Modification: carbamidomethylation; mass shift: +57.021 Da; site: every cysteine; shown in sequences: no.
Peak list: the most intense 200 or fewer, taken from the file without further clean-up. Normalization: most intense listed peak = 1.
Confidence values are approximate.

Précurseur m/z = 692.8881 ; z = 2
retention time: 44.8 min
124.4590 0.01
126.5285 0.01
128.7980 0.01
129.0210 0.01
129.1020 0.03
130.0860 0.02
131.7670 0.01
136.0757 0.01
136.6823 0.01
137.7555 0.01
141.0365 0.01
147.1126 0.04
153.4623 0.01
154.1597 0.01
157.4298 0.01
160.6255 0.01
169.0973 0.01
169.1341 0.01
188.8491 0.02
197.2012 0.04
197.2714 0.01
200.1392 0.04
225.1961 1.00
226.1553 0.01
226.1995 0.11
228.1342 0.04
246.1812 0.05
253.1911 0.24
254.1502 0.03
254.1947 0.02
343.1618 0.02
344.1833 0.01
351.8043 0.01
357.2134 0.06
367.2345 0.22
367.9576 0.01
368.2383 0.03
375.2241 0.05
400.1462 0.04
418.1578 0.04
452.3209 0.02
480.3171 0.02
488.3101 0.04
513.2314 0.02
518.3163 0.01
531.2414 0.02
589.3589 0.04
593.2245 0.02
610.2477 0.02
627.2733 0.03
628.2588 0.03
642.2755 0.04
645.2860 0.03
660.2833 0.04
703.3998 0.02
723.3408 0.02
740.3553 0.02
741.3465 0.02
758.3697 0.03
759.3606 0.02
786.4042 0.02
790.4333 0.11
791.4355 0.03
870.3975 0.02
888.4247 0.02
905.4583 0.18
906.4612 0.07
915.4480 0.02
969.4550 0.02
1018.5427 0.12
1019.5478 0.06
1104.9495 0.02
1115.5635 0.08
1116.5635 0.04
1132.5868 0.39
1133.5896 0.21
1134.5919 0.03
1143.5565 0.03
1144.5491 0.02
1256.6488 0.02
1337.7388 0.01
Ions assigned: 129.1020 -> y(1)-H2O; 130.0860 -> y(1)-NH3; 147.1126 -> y(1); 200.1392 -> int. IN-CO; 225.1961 -> a(2); 226.1995 -> a(2) isotope; 228.1342 -> int. IN; 246.1812 -> y(2); 253.1911 -> b(2); 254.1947 -> b(2) isotope; 343.1618 -> int. NID; 344.1833 -> int. TLE; 357.2134 -> y(3)-H2O; 367.2345 -> b(3); 368.2383 -> b(3) isotope; 375.2241 -> y(3); 418.1578 -> int. DSNT; 452.3209 -> a(4); 480.3171 -> b(4); 488.3101 -> y(4); 589.3589 -> y(5); 703.3998 -> y(6); 790.4333 -> y(7); 791.4355 -> y(7) isotope; 888.4247 -> y(8)-NH3; 905.4583 -> y(8); 906.4612 -> y(8) isotope; 1018.5427 -> y(9); 1019.5478 -> y(9) isotope; 1115.5635 -> y(10)-NH3; 1116.5635 -> y(10)-NH3 isotope; 1132.5868 -> y(10); 1133.5896 -> y(10) isotope; 1134.5919 -> y(10) 2nd isotope
Ranking:
#1 (+26.02)-LINIDSNTLEVK - leaning, 75%
Precursor neutral mass: 1383.762 Da

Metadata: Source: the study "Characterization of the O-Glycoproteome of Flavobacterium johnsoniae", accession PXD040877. Sample from Flavobacterium johnsoniae UW101. Experimental condition: strain: UW101; extract: SDS-PAGE gel bands, trypsin digest. Digested with trypsin. These spectra were measured on Orbitrap Fusion Lumos.